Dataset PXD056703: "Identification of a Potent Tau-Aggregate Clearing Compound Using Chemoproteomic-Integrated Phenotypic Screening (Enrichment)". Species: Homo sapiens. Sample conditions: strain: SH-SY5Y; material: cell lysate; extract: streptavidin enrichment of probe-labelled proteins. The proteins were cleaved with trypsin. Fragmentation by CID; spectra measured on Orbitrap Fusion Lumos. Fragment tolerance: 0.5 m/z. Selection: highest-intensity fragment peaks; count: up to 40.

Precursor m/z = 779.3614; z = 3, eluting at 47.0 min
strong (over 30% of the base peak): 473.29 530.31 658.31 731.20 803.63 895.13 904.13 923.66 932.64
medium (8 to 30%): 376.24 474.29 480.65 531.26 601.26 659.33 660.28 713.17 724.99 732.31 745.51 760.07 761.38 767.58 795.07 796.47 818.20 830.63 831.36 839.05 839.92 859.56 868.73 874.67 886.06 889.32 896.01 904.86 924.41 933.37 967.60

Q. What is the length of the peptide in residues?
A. Its length is 23 residues.

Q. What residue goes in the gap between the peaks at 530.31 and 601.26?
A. A difference of 70.95 is observed; it matches alanine (A), residue mass 71.04.

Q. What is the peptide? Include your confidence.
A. SEGEGEAASADDGSLNTSGAGPK(tmt) - 0.99

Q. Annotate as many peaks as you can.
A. 376.24 -> y1, 473.29 -> y2, 474.29 -> y2 isotope, 530.31 -> y3, 531.26 -> y3 isotope, 601.26 -> y4, 658.31 -> y5, 659.33 -> y5 isotope, 731.20 -> b8, 732.31 -> b8 isotope, 760.07 -> y14^2+, 796.47 -> b17^2+, 803.63 -> y15^2+, 818.20 -> b9, 839.05 -> y16^2+, 859.56 -> b19-18^2+, 874.67 -> y17^2+, 889.32 -> b10, 895.13 -> b20-18^2+, 904.13 -> b20^2+, 932.64 -> b21^2+, 967.60 -> y19^2+

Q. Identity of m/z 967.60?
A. The annotation at m/z 967.60 is y19^2+, which stands for the last 19 residues (GEAASADDGSLNTSGAGPK), charge 2+.

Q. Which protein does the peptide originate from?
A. BRISC and BRCA1-A complex member 1 (BABAM1, Q9NWV8), residues 49 to 71.